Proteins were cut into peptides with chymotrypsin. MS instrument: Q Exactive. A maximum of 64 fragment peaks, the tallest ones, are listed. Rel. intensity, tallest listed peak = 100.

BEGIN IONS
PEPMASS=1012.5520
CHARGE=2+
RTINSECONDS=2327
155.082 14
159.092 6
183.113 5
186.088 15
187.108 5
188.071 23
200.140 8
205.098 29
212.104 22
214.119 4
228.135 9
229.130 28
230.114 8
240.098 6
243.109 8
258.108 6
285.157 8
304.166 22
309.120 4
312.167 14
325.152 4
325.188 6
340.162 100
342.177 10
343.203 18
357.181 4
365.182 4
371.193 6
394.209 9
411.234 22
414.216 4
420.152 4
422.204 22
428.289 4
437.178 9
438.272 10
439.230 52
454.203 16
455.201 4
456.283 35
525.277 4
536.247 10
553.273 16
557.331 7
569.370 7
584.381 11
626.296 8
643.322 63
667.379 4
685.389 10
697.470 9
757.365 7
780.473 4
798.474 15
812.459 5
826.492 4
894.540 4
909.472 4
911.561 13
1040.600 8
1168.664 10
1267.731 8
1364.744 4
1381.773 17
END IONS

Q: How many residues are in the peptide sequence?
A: 18 residues in total.

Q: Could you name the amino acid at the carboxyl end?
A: Residue: tryptophan (W).

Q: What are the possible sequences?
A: DVKITQLIEQVNPGGQVW (confident, 99%)

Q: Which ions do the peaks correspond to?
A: 205.098 [y1]; 304.166 [y2]; 643.322 [y6]; 757.365 [y7]; 456.283 [b4]; 557.331 [b5]; 685.389 [b6]; 798.474 [b7]; 911.561 [b8]; 1040.600 [b9]; 1168.664 [b10]; 1267.731 [b11]; 1381.773 [b12]; 414.216 [y3-H2O]; 626.296 [y6-NH3]; 325.188 [b3-H2O]; 438.272 [b4-H2O]; 667.379 [b6-H2O]; 894.540 [b8-NH3]; 1364.744 [b12-NH3]; 187.108 [a2]; 428.289 [a4]; 212.104 [internal PGG]; 243.109 [internal GGQ]; 285.157 [internal GQV]; 340.162 [internal PGGQ]; 342.177 [internal QVN]; 357.181 [internal EQV]; 371.193 [internal IEQ]; 439.230 [internal QVNP]; 159.092 [Imm-W]

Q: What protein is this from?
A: Putative Nitrite oxidoreductase, beta subunit (NITMOv2_4027, A0A0K2GHK9), residues 76 to 93 (other genes whose proteins hold it: 4).

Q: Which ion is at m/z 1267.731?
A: It is b11 at m/z 1267.731: the first 11 residues (DVKITQLIEQV), charge 1+.